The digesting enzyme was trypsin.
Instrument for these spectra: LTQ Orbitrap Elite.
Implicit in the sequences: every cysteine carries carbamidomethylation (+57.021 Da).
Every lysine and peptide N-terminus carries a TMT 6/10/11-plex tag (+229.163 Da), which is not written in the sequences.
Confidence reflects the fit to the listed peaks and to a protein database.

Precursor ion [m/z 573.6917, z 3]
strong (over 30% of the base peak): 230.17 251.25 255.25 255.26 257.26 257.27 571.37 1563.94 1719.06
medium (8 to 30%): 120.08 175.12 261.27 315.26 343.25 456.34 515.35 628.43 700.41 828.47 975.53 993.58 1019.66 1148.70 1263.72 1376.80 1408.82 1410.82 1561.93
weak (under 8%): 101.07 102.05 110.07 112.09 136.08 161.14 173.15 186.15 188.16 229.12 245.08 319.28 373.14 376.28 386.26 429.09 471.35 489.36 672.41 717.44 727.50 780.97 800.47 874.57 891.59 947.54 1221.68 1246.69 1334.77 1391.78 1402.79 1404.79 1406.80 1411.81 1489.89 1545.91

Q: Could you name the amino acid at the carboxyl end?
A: That is arginine (R).

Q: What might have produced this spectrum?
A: IIDEQFVLKR [firm, 99%]

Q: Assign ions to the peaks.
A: y(1) (175.12) | y(5) (891.59) | y(6) (1019.66) | y(7) (1148.70) | y(8) (1263.72) | y(9) (1376.80) | b(1) (343.25) | b(2) (456.34) | b(3) (571.37) | b(4) (700.41) | b(5) (828.47) | b(6) (975.53) | y(2)-17 (515.35) | y(3)-17 (628.43) | y(4)-17 (727.50) | y(5)-17 (874.57) | y(8)-17 (1246.69) | a(1) (315.26) | a(4) (672.41) | a(5) (800.47) | a(6) (947.54) | p (1719.06) | internal-DEQ (373.14) | immonium Q (101.07) | immonium E (102.05) | immonium R-17 (112.09) | immonium F (120.08) | tag ion (230.17)

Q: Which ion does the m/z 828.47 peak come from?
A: The peak at m/z 828.47 is the ion b(5), which here means the first 5 residues (IIDEQ), charge 1+.

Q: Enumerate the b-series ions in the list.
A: b1, b2, b3, b4, b5 and b6.

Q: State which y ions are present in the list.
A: y1, y5, y6, y7, y8 and y9.